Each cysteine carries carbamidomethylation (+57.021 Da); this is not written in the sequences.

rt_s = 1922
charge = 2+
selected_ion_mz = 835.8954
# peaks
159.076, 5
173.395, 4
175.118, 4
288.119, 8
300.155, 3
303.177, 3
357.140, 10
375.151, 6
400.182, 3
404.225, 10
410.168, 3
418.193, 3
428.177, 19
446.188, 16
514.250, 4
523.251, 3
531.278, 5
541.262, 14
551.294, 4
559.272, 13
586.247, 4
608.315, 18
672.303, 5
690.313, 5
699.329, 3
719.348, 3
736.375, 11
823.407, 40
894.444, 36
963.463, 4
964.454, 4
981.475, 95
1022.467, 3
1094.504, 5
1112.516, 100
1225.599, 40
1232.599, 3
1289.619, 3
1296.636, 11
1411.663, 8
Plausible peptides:
#1 SATDALMSASQGFTQR | high, 99%
Mods: none
Formula: C68H111N21O26S
Calculated monoisotopic mass: 1669.7730 Da
Matched intensity: 94%
Source protein: Chaperone protein DnaK (dnaK, A0A0D8FY77)
Order not shown by the fragments: S1-A2
Identified fragments: y10 = 1112.516 | y9 = 981.475 | y11 = 1225.599 | y7 = 823.407 | y8 = 894.444 | b5-H2O = 428.177 | y5 = 608.315 | b5 = 446.188 | b6-H2O = 541.262 | b6 = 559.272 | y6 = 736.375 | y12 = 1296.636 | y3 = 404.225 | b4-H2O = 357.140 | int(ATD) = 288.119 | y13 = 1411.663 | b4 = 375.151 | y10-H2O = 1094.504 | b7-H2O = 672.303 | a6 = 531.278 | b2 = 159.076 | b7 = 690.313 | y1 = 175.118 | y4 = 551.294 | y9-NH3 = 964.454 | y9-H2O = 963.463 | a5 = 418.193 | y6-NH3 = 719.348 | int(DAL) = 300.155 | y2 = 303.177

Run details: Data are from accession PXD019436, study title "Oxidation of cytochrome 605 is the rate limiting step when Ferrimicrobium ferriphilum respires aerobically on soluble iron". Sample: Ferrimicrobium acidiphilum DSM 19497. Experimental condition: run type: fraction series; strain: DSM 19497; material: cells; fraction: basic reverse phase fraction 11. Enzyme: trypsin. Instrument = Orbitrap Fusion; fragmentation = HCD.